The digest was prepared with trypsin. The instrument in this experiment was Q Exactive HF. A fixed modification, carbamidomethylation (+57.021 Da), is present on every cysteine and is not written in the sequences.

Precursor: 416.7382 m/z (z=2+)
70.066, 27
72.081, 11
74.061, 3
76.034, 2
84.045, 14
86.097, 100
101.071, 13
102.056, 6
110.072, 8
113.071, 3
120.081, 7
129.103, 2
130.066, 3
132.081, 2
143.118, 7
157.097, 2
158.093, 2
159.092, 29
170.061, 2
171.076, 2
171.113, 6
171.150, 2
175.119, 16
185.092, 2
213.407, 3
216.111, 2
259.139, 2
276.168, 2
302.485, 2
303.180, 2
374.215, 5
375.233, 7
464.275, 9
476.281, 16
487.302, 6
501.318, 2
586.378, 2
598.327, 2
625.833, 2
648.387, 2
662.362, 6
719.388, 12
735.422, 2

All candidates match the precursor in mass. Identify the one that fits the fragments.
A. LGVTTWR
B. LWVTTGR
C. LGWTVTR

Choice C (LGWTVTR). Matched fragment ions of the b and y series: 4 for A, 2 for B and 7 for C.

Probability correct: 0.99
Interpreted peaks: Imm-V (72.081), Imm-T (74.061), Imm-L/I (86.097), a2 (143.118), y1-NH3 (158.093), Imm-W (159.092), b2 (171.113), y1 (175.119), y2-NH3 (259.139), y2 (276.168), y3 (375.233), y4 (476.281), y5 (662.362), y6 (719.388)